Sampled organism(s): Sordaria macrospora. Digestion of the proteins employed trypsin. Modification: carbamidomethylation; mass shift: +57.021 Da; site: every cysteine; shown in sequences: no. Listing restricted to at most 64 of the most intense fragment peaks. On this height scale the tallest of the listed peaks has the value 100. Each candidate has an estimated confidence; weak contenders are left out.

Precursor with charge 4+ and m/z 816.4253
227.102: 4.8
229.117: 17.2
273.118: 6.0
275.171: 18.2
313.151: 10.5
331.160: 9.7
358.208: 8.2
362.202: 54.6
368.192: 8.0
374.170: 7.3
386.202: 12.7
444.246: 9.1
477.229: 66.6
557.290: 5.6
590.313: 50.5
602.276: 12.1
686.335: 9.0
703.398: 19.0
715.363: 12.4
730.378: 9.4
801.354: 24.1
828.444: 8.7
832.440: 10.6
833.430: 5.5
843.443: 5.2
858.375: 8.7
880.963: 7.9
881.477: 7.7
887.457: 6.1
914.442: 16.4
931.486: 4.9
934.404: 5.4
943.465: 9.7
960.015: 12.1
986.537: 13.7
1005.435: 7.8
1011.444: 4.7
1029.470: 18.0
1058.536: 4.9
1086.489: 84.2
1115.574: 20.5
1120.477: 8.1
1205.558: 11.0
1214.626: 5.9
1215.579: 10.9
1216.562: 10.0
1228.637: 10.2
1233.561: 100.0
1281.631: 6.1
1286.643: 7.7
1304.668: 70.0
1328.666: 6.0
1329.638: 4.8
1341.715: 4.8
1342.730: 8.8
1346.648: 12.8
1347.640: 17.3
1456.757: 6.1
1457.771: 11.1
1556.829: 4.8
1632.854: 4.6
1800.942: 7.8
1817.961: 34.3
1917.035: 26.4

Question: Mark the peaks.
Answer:
y2 275.171
y3 362.202
y4 477.229
y5 590.313
y6 703.398
y7 832.440
y11 1304.668
y16^2 880.963
y17 1817.961
y18 1917.035
b2 229.117
b5 557.290
b6 686.335
b7 801.354
b8 914.442
b9 1029.470
b10 1086.489
b11 1233.561
b12 1346.648
y17-NH3 1800.942
b25-NH3^2 1328.666
a11 1205.558
int PE 227.102
int GGAS 273.118
int N(deam)SK-H2O 313.151
int N(deam)SK 331.160
int PEF 374.170
int IN(deam)SK 444.246
int PEFVE 602.276
int PEFVEI 715.363

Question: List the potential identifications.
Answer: DLAKEEDIDGFLVGGASLKPEFVEIIN(deam)SKQ - confident

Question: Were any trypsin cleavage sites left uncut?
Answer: The sequence shows 2: after K4 and K29.

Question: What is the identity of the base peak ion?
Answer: It is b11 at m/z 1233.561: the first 11 residues (DLAKEEDIDGF), charge 1+.

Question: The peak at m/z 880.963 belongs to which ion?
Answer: mz=880.963; ion=y16^2; description=the last 16 residues (GASLKPEFVEIINSKQ), charge 2+

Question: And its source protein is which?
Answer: Triosephosphate isomerase (SMACR_02004, A0A8S8ZJU5), residues 221 to 250.